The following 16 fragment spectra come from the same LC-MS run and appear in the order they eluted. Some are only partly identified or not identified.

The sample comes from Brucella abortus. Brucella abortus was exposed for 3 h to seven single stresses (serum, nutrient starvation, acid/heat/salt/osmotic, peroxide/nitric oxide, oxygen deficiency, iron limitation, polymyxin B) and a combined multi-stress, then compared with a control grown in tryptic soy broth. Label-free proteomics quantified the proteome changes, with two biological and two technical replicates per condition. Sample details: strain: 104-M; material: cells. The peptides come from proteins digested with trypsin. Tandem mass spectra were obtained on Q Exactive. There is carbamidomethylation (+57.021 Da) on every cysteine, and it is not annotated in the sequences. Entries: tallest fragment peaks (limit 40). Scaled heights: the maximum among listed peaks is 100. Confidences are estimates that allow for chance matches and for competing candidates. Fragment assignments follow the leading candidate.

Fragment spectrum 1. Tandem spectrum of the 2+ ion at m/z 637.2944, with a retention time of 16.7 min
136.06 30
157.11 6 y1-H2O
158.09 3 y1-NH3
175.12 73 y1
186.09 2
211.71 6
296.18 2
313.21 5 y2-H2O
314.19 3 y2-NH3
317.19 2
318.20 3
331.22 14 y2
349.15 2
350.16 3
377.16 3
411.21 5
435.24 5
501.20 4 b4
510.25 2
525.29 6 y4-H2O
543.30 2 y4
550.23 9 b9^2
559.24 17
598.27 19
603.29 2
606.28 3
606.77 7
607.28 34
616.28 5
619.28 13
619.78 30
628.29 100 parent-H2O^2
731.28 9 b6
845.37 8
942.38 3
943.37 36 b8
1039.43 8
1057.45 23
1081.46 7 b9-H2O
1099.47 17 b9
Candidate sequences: {"VSYETEPDRR, carrying a sodium ion in place of a proton (+21.982 Da) at an undetermined site": "speculative"}

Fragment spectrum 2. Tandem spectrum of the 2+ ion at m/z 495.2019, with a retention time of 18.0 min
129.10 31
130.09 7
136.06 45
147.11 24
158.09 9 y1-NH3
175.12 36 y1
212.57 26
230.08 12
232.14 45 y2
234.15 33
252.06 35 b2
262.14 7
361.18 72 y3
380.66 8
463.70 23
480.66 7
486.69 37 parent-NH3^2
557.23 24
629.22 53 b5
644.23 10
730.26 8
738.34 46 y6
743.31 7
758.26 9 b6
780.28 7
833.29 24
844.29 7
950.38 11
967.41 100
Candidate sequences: {"NDVYDEGR and a sodium ion in place of a proton (+21.982 Da), position not fixed by the fragments": "good"}
Species: Brucella abortus

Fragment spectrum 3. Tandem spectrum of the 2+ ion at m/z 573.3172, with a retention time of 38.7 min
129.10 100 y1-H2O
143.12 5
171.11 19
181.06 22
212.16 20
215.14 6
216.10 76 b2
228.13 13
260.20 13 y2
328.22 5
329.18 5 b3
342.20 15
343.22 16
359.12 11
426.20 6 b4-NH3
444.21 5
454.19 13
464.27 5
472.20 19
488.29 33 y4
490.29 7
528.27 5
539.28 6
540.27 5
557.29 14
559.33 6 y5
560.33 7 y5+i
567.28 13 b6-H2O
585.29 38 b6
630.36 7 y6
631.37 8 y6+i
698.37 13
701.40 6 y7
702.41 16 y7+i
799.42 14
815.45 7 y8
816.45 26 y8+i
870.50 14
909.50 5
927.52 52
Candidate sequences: {"SQINAAAPMLK as its M+2 isotope": "firm"}
Modifications: none
Chemical formula: C49H86N14O15S
Intensity explained: 54%
Bond coverage: 7 of 10
Species: Brucella abortus

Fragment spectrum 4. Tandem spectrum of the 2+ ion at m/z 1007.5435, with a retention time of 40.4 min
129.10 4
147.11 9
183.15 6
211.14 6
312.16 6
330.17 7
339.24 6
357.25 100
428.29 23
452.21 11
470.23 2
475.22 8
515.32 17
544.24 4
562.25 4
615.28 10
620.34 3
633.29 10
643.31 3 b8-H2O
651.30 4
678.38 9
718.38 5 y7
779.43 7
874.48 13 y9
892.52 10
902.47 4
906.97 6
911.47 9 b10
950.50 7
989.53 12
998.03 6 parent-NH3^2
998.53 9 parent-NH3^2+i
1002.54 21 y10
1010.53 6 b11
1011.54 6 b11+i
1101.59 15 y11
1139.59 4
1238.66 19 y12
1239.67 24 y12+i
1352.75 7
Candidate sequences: {"ISGAGSSTIHVQGVTNLSGAR as its M+2 isotope": "good"}
Modifications: none
Chemical formula: C83H142N28O30
Intensity explained: 31%
Bond coverage: 5 of 20
Species: Brucella abortus

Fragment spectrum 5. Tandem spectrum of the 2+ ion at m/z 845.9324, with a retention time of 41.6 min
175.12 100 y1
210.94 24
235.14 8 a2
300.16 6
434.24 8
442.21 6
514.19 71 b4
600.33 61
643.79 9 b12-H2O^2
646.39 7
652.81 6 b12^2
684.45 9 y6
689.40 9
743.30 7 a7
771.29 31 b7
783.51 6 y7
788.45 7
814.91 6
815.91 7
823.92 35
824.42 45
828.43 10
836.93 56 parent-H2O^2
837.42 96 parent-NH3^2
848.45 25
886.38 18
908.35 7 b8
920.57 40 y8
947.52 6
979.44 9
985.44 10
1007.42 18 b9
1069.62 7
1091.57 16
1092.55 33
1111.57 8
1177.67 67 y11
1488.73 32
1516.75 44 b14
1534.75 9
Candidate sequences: {"VYNDAGEHVPVTVLR plus a sodium ion in place of a proton (+21.982 Da), site not determined": "tentative"}

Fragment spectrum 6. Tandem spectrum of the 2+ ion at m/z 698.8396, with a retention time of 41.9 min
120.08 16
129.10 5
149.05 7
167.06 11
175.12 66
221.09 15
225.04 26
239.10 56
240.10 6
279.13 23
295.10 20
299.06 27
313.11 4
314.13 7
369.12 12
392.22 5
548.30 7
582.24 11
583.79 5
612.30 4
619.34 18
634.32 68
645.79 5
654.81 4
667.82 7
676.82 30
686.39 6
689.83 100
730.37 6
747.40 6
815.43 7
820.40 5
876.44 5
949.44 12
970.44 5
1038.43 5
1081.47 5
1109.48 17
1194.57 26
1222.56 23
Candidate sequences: no reliable match

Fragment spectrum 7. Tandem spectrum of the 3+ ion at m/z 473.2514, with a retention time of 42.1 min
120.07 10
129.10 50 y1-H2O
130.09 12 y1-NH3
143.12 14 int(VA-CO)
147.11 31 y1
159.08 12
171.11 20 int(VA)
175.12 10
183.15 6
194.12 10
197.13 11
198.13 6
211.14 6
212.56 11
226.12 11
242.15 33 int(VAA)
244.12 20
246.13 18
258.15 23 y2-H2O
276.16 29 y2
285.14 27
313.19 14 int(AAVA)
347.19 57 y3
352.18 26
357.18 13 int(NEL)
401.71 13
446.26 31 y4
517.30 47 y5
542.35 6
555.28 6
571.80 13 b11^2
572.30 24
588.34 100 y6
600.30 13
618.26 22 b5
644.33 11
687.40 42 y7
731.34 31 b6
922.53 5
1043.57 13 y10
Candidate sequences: {"MN(deam)KNELVAAVAEK": "fair", "MNKN(deam)ELVAAVAEK": "speculative"}
Localization is not certain.
Species: Brucella abortus

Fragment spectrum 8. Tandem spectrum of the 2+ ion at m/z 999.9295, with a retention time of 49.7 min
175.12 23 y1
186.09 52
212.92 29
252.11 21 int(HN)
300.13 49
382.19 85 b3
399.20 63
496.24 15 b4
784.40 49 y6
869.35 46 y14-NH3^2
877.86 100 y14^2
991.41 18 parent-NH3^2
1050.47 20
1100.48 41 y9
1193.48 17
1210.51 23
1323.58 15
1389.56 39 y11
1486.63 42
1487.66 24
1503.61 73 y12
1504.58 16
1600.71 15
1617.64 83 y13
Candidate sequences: {"MIHNNCENSDFSLFDR": "good"}
Modifications: only the fixed ones
Chemical formula: C83H123N25O29S2
Precursor mass error: +4.2 ppm
Intensity explained: 62%
Bond coverage: 7 of 15
Species: Brucella abortus
Peptide ends: one end was not made by the enzyme

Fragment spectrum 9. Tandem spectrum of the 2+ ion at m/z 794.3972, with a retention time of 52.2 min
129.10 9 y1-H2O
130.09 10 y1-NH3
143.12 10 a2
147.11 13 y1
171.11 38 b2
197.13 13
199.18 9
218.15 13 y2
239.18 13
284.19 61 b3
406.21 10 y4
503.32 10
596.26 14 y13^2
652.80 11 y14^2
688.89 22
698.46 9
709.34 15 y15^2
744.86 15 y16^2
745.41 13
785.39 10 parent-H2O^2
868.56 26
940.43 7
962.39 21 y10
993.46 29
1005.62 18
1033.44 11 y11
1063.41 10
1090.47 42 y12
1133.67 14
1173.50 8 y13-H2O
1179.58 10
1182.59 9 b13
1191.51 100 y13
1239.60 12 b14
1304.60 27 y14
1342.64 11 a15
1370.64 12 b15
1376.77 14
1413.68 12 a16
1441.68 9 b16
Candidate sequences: {"VALITGAGSGFGEGMAK with a sodium ion in place of a proton (+21.982 Da); the site is not settled": "good"}
Species: Brucella abortus

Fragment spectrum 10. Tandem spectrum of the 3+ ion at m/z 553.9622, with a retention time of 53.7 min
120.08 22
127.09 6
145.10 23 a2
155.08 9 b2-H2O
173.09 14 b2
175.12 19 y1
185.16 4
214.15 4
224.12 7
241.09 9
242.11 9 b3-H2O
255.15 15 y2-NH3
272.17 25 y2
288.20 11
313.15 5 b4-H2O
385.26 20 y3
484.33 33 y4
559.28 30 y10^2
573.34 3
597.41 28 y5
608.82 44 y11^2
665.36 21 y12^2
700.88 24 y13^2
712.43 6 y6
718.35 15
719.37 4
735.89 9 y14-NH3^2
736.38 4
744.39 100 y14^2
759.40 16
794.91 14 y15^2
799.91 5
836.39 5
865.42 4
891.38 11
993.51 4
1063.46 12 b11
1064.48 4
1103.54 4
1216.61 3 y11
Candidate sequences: {"ATSAIVGPNDDLVIPR with a sodium ion in place of a proton (+21.982 Da); the site is not settled": "good"}
Species: Brucella abortus

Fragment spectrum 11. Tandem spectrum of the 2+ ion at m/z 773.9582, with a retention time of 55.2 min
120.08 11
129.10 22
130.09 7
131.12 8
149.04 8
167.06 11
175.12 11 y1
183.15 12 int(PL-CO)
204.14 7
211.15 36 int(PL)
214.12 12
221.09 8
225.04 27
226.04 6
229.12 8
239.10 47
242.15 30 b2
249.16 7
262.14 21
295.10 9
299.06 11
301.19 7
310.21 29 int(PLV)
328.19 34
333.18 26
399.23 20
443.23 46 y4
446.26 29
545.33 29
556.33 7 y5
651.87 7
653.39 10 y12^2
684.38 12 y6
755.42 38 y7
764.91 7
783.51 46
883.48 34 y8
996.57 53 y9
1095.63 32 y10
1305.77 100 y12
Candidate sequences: {"IQPLVLQAQLPGNR": "firm"}
Modifications: none
Chemical formula: C69H119N21O19
Precursor mass error: +1.8 ppm
Intensity explained: 51%
Bond coverage: 9 of 13
Species: Brucella abortus
Peptide ends: one end was not made by the enzyme

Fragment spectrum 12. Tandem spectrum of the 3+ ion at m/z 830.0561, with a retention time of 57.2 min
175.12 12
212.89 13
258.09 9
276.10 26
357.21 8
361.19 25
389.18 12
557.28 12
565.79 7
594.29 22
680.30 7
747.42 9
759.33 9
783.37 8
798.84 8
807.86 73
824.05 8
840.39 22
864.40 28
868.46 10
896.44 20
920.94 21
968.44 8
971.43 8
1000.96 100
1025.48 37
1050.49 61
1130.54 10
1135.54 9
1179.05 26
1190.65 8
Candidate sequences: unassigned

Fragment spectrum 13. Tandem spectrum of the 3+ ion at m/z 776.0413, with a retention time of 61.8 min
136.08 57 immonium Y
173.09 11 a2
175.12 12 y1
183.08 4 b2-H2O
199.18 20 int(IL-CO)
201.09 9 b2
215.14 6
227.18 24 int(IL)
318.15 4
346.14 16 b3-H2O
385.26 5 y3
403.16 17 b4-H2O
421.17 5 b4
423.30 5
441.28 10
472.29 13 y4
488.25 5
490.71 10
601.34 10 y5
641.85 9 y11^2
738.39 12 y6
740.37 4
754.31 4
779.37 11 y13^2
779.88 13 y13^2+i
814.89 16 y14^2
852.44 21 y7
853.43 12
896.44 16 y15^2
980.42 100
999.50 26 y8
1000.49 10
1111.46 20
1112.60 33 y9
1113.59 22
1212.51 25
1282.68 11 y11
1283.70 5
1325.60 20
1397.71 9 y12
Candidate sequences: {"EAYGIYACN(deam)GILFNHESPLR as its M+1 isotope": "good"}
Modifications: deamidation on N9
Chemical formula: C104H153N27O32S
Intensity explained: 59%
Bond coverage: 15 of 19
Species: Brucella abortus

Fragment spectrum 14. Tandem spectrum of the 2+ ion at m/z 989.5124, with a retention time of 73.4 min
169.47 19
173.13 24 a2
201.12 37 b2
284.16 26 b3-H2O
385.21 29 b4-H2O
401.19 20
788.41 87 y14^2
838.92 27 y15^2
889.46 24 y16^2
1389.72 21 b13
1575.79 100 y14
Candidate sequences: {"SLTTPIEGIDQLVQNAEK plus a sodium ion in place of a proton (+21.982 Da), site not determined": "tentative"}

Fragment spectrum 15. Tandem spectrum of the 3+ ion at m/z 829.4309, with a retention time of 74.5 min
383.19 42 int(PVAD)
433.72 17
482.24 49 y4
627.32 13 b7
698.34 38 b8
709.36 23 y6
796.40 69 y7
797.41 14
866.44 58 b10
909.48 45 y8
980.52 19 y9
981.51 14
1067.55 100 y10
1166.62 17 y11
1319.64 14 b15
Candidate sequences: {"QELGAGAAPAPVADAVSALSNLGYSR as its M+1 isotope": "good"}
Modifications: none
Chemical formula: C107H173N31O37
Intensity explained: 92%
Bond coverage: 10 of 25
Species: Brucella abortus

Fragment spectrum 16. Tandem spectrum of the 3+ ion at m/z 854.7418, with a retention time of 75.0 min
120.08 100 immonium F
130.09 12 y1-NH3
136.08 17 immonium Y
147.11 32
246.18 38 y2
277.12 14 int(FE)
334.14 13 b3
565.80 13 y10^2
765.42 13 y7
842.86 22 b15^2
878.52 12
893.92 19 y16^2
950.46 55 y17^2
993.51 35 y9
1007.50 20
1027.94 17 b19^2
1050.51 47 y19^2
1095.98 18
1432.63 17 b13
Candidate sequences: {"ADFESLLAESFAEHDLAEGYVVK plus a sodium ion in place of a proton (+21.982 Da), site not determined": "tentative"}